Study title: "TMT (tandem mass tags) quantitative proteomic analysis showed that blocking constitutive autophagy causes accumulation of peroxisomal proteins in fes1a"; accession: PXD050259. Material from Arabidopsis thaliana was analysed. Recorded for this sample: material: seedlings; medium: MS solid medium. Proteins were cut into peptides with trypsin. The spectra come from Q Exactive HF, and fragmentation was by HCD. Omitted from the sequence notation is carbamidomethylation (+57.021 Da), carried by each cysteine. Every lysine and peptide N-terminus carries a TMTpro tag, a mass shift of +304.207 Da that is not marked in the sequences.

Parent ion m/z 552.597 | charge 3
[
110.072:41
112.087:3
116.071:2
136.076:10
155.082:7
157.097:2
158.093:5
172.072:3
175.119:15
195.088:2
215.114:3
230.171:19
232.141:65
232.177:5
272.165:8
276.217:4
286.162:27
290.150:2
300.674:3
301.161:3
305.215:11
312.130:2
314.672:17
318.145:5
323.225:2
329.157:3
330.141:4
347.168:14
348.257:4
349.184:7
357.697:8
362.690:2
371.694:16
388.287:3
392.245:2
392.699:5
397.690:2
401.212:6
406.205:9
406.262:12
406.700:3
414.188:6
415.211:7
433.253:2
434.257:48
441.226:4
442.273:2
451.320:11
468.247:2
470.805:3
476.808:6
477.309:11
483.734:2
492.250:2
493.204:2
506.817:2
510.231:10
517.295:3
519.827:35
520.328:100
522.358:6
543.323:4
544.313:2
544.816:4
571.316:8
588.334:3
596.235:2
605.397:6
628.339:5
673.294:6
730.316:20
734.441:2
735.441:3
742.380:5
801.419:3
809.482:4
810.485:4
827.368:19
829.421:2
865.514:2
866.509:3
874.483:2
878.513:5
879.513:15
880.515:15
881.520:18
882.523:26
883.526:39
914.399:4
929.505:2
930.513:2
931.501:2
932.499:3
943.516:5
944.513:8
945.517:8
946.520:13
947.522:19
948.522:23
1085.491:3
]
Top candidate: EHGNSPGYYDGR
Certainty: 99%
PTMs: only the fixed ones
Monoisotopic mass: 1654.7660 Da
Share of listed intensity explained: 45%
Protein: Ribulose bisphosphate carboxylase small subunit 1A, chloroplastic (RBCS-1A, P10795)
Protein positions: 109-120
Species: Arabidopsis thaliana
Neutral mass: 1654.769 Da
Residues the ladder does not order: none
Ion assignments: {"110.072": "imm H", "112.087": "imm R-NH3", "136.076": "imm Y", "155.082": "internal PG", "158.093": "y1-NH3", "172.072": "internal GN", "175.119": "y1", "195.088": "internal HG", "215.114": "y2-NH3", "232.141": "y2", "286.162": "b2^2", "305.215": "intact tag", "314.672": "b3^2", "318.145": "internal PGY", "329.157": "y3-H2O", "330.141": "y3-NH3", "347.168": "y3", "362.690": "b4-H2O^2", "371.694": "b4^2", "406.205": "b5-H2O^2", "406.262": "a1", "406.700": "b5-NH3^2", "414.188": "y7^2", "415.211": "b5^2", "434.257": "b1", "483.734": "b7-NH3^2", "492.250": "b7^2", "493.204": "y4-NH3", "510.231": "y4", "543.323": "a2", "571.316": "b2", "596.235": "internal PGYYD", "628.339": "b3", "673.294": "y5", "730.316": "y6", "742.380": "b4", "801.419": "a5", "827.368": "y7", "829.421": "b5", "914.399": "y8"}